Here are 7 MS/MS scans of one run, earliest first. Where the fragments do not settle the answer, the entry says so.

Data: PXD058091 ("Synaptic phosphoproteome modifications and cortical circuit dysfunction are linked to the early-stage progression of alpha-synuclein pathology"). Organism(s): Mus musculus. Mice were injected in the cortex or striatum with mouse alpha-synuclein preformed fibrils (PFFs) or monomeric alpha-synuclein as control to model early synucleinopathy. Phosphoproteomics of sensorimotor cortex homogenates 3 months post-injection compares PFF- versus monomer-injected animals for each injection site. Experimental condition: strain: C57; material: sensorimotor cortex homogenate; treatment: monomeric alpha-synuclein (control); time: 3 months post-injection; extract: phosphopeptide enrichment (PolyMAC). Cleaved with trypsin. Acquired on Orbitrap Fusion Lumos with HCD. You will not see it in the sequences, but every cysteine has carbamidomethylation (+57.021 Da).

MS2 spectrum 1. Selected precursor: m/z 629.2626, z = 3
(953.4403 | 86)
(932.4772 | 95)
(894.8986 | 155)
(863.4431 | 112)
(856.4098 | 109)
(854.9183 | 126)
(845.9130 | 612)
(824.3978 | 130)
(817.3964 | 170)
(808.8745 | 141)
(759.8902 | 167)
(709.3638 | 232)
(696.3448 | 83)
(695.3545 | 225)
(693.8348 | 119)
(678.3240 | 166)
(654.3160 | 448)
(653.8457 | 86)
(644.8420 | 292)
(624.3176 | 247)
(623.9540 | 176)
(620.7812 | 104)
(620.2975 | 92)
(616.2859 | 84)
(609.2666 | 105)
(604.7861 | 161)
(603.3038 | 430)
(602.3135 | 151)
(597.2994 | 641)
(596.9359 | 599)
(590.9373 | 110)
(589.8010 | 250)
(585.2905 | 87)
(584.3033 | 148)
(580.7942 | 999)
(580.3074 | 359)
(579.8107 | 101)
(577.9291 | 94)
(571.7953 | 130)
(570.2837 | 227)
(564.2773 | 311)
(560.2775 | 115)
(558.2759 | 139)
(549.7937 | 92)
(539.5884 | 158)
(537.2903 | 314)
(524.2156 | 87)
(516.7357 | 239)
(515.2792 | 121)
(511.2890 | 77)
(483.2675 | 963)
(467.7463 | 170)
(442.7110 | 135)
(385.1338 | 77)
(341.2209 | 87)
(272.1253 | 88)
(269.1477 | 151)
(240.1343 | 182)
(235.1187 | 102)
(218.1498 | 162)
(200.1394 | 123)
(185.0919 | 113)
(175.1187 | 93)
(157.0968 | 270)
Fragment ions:
| m/z | ion |
|---|---|
| 175.12 | y1 |
| 269.15 | y4++ |
| 524.22 | y13+++ |
| 537.29 | y4 |
| 609.27 | b6-H3PO4 |
| 624.32 | y5 |
| 678.32 | y6-NH3 |
| 695.35 | y6 |
| 824.40 | y7 |
| 953.44 | y8 |
Top hit: VSEHSS[+79.9663]PEEEASPHQR, probability 55%; else VSEHS[+79.9663]SPEEEASPHQR, probability 20%; else VS[+79.9663]EHSSPEEEASPHQR, probability 15%
Same sequence; the site is what is uncertain.

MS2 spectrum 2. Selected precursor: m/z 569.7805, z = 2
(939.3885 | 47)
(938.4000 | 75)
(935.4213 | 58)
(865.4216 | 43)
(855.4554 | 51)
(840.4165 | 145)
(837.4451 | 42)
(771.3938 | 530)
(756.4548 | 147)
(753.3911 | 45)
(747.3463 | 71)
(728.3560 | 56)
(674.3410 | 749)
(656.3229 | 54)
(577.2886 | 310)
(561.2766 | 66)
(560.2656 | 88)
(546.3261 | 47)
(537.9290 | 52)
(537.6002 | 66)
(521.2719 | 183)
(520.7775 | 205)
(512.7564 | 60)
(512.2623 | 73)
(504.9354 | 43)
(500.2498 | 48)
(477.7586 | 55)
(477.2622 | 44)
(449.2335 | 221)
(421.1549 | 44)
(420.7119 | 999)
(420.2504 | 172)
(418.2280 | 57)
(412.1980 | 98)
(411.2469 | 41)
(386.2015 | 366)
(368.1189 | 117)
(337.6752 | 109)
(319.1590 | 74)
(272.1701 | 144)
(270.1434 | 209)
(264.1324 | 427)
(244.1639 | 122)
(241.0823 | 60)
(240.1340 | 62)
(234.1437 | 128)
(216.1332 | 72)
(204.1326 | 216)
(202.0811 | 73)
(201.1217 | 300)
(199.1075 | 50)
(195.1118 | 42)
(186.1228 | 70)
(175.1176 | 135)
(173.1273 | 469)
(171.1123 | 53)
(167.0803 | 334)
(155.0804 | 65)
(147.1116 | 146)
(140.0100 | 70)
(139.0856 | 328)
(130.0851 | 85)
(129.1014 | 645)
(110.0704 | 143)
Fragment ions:
| m/z | ion |
|---|---|
| 129.10 | y1-H2O |
| 130.09 | y1-NH3 |
| 147.11 | y1 |
| 186.12 | y2-H2O |
| 202.08 | b2 |
| 204.13 | y2 |
| 319.16 | y3 |
| 418.23 | y4 |
| 420.25 | y8-H3PO4++ |
| 546.33 | y5 |
| 756.45 | y7 |
| 837.45 | b8-H3PO4 |
| 935.42 | b8 |
Top hit: SNT[+79.9663]PIKVDGK, probability 90%
Mods: phosphorylation on T3
Chemical formula: C45H80N13O19P
Calculated monoisotopic mass: 1137.5431 Da
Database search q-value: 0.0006

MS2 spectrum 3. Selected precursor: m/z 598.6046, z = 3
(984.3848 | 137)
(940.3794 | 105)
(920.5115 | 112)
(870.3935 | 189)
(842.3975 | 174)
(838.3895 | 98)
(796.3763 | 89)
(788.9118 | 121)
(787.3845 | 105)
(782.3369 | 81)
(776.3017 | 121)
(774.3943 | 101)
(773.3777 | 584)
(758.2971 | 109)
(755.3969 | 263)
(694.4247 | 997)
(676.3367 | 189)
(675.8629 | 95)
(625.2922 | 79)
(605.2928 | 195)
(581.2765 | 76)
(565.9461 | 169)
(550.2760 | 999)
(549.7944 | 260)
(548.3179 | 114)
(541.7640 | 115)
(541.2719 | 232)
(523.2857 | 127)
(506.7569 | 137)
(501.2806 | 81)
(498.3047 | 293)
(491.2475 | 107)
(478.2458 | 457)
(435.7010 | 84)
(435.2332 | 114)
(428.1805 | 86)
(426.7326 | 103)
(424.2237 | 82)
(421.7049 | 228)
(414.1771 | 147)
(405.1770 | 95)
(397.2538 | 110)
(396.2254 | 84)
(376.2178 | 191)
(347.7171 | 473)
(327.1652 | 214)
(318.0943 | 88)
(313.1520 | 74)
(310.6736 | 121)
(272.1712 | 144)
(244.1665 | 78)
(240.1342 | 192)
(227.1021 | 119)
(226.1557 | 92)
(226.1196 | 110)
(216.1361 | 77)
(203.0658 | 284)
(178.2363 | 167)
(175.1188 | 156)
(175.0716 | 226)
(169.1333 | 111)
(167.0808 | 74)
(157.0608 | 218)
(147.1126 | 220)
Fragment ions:
| m/z | ion |
|---|---|
| 147.11 | y1 |
| 175.07 | a2 |
| 203.07 | b2 |
| 318.09 | b3 |
| 347.72 | y6++ |
| 397.25 | y3 |
| 435.23 | int PVTH |
| 498.30 | y4 |
| 548.32 | int PVTHL |
| 565.95 | precursor-H3PO4+++ |
| 694.42 | y6 |
| 776.30 | b8-H3PO4 |
| 796.38 | y14++ |
| 920.51 | y8 |
Top hit: SDDSKSSS[+79.9663]PEPVTHLK, probability 45%; else SDDSKSS[+79.9663]SPEPVTHLK, probability 15%; else SDDSKS[+79.9663]SSPEPVTHLK, probability 15%; else SDDS[+79.9663]KSSSPEPVTHLK, probability 15%
Same sequence; the site is what is uncertain.

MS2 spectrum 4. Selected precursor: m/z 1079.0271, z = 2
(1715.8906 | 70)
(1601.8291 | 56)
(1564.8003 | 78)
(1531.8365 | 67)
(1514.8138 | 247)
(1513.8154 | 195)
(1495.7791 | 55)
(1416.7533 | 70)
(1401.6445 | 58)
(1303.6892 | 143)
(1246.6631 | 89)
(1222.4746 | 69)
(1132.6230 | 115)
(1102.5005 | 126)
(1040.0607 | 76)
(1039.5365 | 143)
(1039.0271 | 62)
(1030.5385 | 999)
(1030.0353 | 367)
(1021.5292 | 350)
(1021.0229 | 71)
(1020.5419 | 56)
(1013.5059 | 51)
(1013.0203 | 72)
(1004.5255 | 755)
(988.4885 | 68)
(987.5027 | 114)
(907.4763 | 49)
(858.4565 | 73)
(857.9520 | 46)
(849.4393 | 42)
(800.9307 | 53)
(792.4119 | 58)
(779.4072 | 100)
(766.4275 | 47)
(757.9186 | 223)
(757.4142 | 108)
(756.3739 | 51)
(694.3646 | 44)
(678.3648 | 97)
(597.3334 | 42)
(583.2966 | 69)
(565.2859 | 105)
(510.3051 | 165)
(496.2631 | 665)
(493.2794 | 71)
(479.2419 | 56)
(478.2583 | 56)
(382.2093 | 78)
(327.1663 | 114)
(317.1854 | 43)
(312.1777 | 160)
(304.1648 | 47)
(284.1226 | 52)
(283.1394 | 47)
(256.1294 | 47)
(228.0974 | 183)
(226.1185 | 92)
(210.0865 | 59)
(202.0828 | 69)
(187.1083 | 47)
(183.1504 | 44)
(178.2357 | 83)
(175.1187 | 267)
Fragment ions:
| m/z | ion |
|---|---|
| 175.12 | y1 |
| 187.11 | int SV |
| 202.08 | int NS |
| 226.12 | int PQ |
| 228.10 | b3-H2O |
| 312.18 | y2 |
| 327.17 | b4-H2O |
| 382.21 | int PLGN |
| 478.26 | y4-H2O |
| 479.24 | y4-NH3 |
| 496.26 | y4 |
| 510.31 | int PLGNK |
| 565.29 | y5-H3PO4 |
| 678.36 | y6-H3PO4 |
| 757.41 | y14-H3PO4++ |
| 779.41 | y7-H3PO4 |
| 800.93 | y15-H3PO4++ |
| 857.95 | y16-H3PO4++ |
| 858.46 | y16-H3PO4++ M+1 |
| 907.48 | y8-H3PO4 |
| 1004.53 | y9-H3PO4 |
| 1030.04 | precursor-H3PO4++ |
| 1102.50 | y9 |
| 1132.62 | y10-H3PO4 |
| 1246.66 | y11-H3PO4 |
| 1303.69 | y12-H3PO4 |
| 1401.64 | y12 |
| 1416.75 | y13-H3PO4 |
| 1513.82 | y14-H3PO4 |
| 1514.81 | y14-H3PO4 M+1 |
Top hit: ASSVNSPLGNKPQTLS[+79.9663]PSHR, probability 95%
Mods: phosphorylation on S16
Chemical formula: C87H146N29O33P
Calculated monoisotopic mass: 2156.0375 Da

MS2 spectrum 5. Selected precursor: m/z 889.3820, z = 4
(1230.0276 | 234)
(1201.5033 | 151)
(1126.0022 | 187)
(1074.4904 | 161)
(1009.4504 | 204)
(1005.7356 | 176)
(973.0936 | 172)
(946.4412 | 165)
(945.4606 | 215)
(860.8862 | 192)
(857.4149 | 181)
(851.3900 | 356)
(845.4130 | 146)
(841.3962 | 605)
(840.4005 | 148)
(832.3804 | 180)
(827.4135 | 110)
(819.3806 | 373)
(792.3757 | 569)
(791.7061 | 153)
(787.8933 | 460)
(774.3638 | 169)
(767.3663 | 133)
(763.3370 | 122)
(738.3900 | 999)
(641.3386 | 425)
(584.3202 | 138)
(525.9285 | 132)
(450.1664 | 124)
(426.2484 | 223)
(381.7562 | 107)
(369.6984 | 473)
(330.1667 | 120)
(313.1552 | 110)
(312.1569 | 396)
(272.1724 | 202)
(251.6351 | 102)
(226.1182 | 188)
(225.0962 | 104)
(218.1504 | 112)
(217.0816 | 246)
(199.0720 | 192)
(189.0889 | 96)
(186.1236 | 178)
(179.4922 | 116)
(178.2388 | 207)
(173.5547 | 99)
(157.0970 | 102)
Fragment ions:
| m/z | ion |
|---|---|
| 186.12 | int GK |
| 189.09 | a2 |
| 199.07 | b2-H2O |
| 217.08 | b2 |
| 226.12 | int PGA |
| 272.17 | y2 |
| 312.16 | b3-H2O |
| 330.17 | b3 |
| 369.70 | y8++ |
| 426.25 | y4 |
| 584.32 | y6 |
| 641.34 | y7 |
| 738.39 | y8 |
| 787.89 | y16++ |
| 845.41 | y17++ |
| 945.46 | y19++ |
Top hit: ESLLSGEGKGS[+79.9663]T[+79.9663]DDEAEDSRPNSGTHPGASPGPR, probability 35%; else ESLLS[+79.9663]GEGKGS[+79.9663]TDDEAEDSRPNSGTHPGASPGPR, probability 30%; else ESLLS[+79.9663]GEGKGST[+79.9663]DDEAEDSRPNSGTHPGASPGPR, probability 20%
Same sequence; the site is what is uncertain.

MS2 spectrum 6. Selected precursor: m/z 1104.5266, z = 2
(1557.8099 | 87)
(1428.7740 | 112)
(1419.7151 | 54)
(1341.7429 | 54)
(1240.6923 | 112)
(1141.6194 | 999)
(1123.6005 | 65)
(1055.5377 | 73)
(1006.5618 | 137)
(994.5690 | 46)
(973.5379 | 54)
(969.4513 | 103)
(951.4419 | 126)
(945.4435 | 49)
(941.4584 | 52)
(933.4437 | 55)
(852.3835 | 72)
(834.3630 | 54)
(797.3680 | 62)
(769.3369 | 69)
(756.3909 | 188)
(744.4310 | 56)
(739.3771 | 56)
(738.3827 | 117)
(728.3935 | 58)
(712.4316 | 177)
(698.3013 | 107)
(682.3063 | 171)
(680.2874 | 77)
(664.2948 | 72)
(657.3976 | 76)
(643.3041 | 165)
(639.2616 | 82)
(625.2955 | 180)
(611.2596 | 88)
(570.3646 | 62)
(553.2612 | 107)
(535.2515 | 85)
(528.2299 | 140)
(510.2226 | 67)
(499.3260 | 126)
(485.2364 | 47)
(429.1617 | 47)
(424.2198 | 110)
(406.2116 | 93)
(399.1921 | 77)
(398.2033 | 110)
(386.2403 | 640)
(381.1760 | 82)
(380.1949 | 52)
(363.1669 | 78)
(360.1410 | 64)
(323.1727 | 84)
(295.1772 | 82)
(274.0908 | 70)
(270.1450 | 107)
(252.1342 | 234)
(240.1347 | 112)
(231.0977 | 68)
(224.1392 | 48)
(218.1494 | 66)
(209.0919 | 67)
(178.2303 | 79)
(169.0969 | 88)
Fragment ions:
| m/z | ion |
|---|---|
| 169.10 | int PA |
| 218.15 | y2 |
| 231.10 | int TE |
| 240.13 | int PAA |
| 252.13 | b3-H3PO4 |
| 270.15 | int PAT |
| 323.17 | b4-H3PO4 |
| 360.14 | int TEE |
| 386.24 | y4 |
| 398.20 | int PATQ |
| 399.19 | int PATE |
| 424.22 | b5-H3PO4 |
| 485.24 | int PATQS |
| 499.33 | y5 |
| 528.23 | int PATEE |
| 553.26 | b6-H3PO4 |
| 570.36 | y6 |
| 657.40 | y7 |
| 682.31 | b7-H3PO4 |
| 744.43 | y8 |
| 769.34 | b8-H3PO4 |
| 969.45 | b10-H3PO4 |
| 973.54 | y10 |
| 1055.54 | precursor-H3PO4++ |
| 1123.60 | y12-H2O |
| 1141.62 | y12 |
| 1240.69 | y13 |
| 1341.74 | y14 |
| 1428.77 | y15 |
| 1557.81 | y16 |
Top hit: AT[+79.9663]PATEESTVPATQSSALPAAK, probability 60%; else ATPAT[+79.9663]EESTVPATQSSALPAAK, probability 35%
Same sequence; the site is what is uncertain.

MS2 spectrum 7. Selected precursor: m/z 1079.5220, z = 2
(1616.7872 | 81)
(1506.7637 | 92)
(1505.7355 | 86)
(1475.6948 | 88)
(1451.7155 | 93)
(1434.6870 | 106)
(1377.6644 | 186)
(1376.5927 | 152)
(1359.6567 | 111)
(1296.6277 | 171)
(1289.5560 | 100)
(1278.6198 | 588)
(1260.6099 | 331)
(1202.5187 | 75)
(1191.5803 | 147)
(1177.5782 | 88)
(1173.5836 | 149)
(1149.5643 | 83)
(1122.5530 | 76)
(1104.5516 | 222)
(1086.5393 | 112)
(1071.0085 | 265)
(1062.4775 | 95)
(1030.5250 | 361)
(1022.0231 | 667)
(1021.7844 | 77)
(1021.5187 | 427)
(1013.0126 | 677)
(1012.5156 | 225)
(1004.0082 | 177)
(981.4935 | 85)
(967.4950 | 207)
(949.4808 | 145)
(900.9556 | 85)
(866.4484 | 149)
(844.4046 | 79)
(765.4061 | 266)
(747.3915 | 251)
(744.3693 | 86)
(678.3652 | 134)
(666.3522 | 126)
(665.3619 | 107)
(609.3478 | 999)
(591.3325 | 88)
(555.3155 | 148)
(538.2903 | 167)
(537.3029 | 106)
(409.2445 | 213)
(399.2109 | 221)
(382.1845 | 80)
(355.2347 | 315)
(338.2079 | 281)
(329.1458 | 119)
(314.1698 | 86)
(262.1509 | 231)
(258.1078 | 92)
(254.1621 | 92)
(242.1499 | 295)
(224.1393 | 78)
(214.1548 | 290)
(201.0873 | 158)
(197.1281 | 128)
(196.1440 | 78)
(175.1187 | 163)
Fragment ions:
| m/z | ion |
|---|---|
| 175.12 | y1 |
| 201.09 | int AE |
| 214.15 | a2 |
| 224.14 | b2-H2O |
| 242.15 | b2 |
| 258.11 | int EQ |
| 262.15 | y2 |
| 314.17 | int LAE |
| 329.15 | int AEQ |
| 338.21 | b3-NH3 |
| 355.23 | b3 |
| 382.18 | y3-NH3 |
| 399.21 | y3 |
| 409.24 | b4-NH3 |
| 537.30 | b5-H2O |
| 538.29 | b5-NH3 |
| 555.32 | b5 |
| 591.33 | y5-H2O |
| 609.35 | y5 |
| 665.36 | b6-H2O |
| 666.35 | b6-NH3 |
| 678.37 | y6-H3PO4 |
| 765.41 | b7-NH3 |
| 866.45 | y8-H3PO4 |
| 967.50 | y9-H3PO4 |
| 1030.53 | precursor-H3PO4++ |
| 1071.01 | precursor-NH3++ |
| 1104.55 | y10-H3PO4 |
| 1177.58 | b11-NH3 |
| 1191.58 | y11-H3PO4 |
| 1202.52 | y10 |
| 1278.62 | b12-NH3 |
| 1289.56 | y11 |
| 1376.59 | y12 |
| 1451.72 | b14-H3PO4 |
| 1505.74 | y14-H3PO4 |
Top hit: QLLAEQVSSHTTSS[+79.9663]PLHSR, probability 98%
Mods: phosphorylation on S14
Chemical formula: C87H145N28O34P
Calculated monoisotopic mass: 2157.0216 Da